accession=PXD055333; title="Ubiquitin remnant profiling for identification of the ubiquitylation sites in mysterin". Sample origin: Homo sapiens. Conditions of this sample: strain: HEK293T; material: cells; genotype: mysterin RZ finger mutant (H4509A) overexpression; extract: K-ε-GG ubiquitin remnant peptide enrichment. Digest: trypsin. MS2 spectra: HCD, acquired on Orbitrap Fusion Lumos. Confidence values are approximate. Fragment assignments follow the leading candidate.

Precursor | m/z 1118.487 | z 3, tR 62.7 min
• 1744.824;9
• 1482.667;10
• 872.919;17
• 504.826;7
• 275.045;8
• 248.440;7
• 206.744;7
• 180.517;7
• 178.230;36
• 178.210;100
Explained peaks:
- y17++, 872.92
- y27++, 1482.67
- y17, 1744.82
Sequence: SSSQPSSC(+57.02)C(+57.02)SDPSK(+114.04)PGGNVEGATQSLAEQMR
P(correct): 0.60